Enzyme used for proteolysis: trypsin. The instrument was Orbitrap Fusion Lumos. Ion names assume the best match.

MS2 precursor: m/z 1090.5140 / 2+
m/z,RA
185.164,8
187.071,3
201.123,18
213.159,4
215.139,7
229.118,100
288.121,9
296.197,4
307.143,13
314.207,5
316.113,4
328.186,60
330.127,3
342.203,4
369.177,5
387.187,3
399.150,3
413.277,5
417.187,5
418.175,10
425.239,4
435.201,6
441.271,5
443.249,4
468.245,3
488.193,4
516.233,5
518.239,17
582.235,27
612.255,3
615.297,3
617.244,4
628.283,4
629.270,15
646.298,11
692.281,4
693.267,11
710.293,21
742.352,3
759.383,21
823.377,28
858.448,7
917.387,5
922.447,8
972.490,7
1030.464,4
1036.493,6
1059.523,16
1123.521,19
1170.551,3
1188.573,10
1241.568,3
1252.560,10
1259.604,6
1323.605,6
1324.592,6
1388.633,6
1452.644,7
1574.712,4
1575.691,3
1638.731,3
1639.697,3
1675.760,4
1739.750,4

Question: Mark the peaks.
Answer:
307.143	y2+
435.201	y3+
582.235	y4+
710.293	y5+
823.377	y6+
922.447	y7+
1036.493	y8+
1123.521	y9+
1252.560	y10+
1323.605	y11+
1452.644	y12+
1739.750	y15+
229.118	b2+
328.186	b3+
441.271	b4+
417.187	y3-H2O+
418.175	y3-NH3+
518.239	y4-CH4SO+
646.298	y5-CH4SO+
693.267	y5-NH3+
759.383	y6-CH4SO+
858.448	y7-CH4SO+
972.490	y8-CH4SO+
1059.523	y9-CH4SO+
1188.573	y10-CH4SO+
1259.604	y11-CH4SO+
1574.712	y14-CH4SO+
1675.760	y15-CH4SO+
201.123	a2+
413.277	a4+
185.164	int VI-CO
187.071	int GE
213.159	int VI
215.139	int IT
288.121	int TGE
296.197	int VIT-H2O
314.207	int VIT
316.113	int GEE
330.127	int EEA
342.203	int EVI
443.249	int EVIT

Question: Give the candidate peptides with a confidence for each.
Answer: VEVITGEEAESNVLQM(ox)QC(cam)K
Confidence in the match: 0.99
Could also be: none

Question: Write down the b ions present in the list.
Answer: b2, b3 and b4.

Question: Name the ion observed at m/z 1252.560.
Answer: m/z 1252.560 corresponds to y10+, i.e. the last 10 residues (ESNVLQMQCK), charge 1+.

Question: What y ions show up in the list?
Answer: y2, y3, y4, y5, y6, y7, y8, y9, y10, y11, y12 and y15.

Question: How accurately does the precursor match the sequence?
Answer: A theoretical m/z of 1090.5141 puts the error at -0.1 ppm.